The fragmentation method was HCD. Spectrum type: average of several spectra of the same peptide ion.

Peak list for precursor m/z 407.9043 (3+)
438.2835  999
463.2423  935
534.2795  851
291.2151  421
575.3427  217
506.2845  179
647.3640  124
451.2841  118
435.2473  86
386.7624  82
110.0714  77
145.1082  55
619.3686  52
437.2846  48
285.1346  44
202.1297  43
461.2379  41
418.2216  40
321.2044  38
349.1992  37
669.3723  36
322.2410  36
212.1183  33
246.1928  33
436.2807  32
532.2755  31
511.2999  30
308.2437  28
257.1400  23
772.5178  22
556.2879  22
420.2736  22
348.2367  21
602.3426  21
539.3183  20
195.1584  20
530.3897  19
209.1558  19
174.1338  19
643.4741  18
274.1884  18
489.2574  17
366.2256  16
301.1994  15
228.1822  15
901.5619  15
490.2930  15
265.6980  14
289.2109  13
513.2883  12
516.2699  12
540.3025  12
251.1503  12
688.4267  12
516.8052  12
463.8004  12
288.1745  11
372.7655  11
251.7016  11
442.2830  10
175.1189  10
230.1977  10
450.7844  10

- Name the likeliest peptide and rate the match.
  (+144.10)-GFNALHFK(+144.10) 99%

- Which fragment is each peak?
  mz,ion
110.0714,imm. H
145.1082,intact tag
174.1338,a1
202.1297,b1
251.1503,internal LH
257.1400,internal HF-CO
274.1884,y1-NH3
285.1346,internal HF
288.1745,y3++
291.2151,y1
321.2044,a2
349.1992,b2
420.2736,y2-H2O
435.2473,a3
438.2835,y2
463.2423,b3
506.2845,a4
516.2699,b4-H2O
534.2795,b4
575.3427,y3
619.3686,a5
647.3640,b5
688.4267,y4

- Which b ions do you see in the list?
  b1, b2, b3, b4 and b5.